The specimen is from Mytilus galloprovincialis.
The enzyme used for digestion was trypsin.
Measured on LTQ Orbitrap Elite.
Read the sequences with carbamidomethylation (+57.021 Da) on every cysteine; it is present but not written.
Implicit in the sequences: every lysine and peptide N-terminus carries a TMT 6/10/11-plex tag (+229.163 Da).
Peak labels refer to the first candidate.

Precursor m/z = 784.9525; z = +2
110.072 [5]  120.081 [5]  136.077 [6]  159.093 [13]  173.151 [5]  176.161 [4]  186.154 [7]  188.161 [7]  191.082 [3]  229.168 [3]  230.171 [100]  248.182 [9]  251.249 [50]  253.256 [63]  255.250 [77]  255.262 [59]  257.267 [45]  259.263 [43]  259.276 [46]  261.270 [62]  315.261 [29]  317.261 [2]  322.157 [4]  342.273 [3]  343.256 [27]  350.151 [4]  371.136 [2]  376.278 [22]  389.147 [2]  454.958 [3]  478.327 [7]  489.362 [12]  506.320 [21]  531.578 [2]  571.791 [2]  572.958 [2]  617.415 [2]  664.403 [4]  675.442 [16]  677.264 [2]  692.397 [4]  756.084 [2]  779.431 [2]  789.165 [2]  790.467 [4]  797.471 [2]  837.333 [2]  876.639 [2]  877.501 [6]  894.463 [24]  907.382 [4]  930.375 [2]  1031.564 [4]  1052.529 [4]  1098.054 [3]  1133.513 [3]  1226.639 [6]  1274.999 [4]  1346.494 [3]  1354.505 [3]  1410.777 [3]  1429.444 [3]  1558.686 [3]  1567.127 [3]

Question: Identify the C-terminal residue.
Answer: Lysine, K.

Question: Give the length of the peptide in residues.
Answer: Length: 8 residues.

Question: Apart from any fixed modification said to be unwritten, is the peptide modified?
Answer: Modifications to report: none.

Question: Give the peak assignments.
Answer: y1 = 376.278; y2 = 489.362; y3 = 675.442; y4 = 790.467; y5 = 877.501; y7 = 1226.639; b1 = 343.256; b2 = 506.320; b3 = 692.397; b4 = 779.431; b5 = 894.463; a1 = 315.261; a2 = 478.327; a3 = 664.403; internal WSD-H2O = 371.136; internal WSD = 389.147; imm. Y = 136.077; imm. W = 159.093; cleaved tag = 230.171

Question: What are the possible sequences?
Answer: IYWSDWLK (confidence 99%)

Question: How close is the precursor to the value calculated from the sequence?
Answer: The theoretical value, m/z 784.9475, yields a relative error of +6.4 ppm.